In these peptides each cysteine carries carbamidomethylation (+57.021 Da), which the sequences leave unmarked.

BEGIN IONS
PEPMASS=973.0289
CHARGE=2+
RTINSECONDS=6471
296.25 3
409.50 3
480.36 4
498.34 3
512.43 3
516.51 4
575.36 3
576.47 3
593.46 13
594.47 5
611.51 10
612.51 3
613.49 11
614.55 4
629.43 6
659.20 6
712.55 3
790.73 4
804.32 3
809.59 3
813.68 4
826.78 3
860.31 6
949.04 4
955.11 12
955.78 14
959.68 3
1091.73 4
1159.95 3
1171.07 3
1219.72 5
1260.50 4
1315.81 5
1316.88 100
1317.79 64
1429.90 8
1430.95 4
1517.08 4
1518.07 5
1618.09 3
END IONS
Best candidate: ILTTSLPQDYTVTLVDR(+10)
How sure: confident, 99%
Close rivals: none found
Chemical formula: C80[13C]6H143N17[15N]4O29 | Theoretical neutral mass: 1944.0443 Da | Precursor mass error: -0.6 ppm | Cleavages seen: 11 of 16 | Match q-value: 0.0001 | Protein match: Type II NADH:quinone oxidoreductase (NWMN_0809, A0A0H3K7R5) | Location: 20-36 | Observed mass: 1944.043 Da
Ion assignments: 512.43 y4, 613.49 y5, 712.55 y6, 813.68 y7, 1091.73 y9, 1219.72 y10, 1316.88 y11, 659.20 y11++, 1429.90 y12, 1517.08 y13, 809.59 y14++, 860.31 y15++, 516.51 b5, 629.43 b6, 959.68 y8-NH3, 498.34 b5-H2O, 611.51 b6-H2O, 1315.81 b12-NH3, 826.78 a8, 612.51 b6-H2O iso1, 614.55 y5 iso1, 1317.79 y11 iso1, 1430.95 y12 iso1

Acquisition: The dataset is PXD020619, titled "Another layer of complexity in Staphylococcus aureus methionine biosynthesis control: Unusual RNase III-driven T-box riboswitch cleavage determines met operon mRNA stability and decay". Origin (species): Staphylococcus aureus subsp. aureus str. Newman. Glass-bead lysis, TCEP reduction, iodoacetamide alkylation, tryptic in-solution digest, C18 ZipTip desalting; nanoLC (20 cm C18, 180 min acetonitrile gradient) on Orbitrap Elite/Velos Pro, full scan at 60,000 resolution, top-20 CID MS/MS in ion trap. Proteolysis: trypsin. Precursors were fragmented using CID. MS2 resolution: low (0.5 m/z tolerance).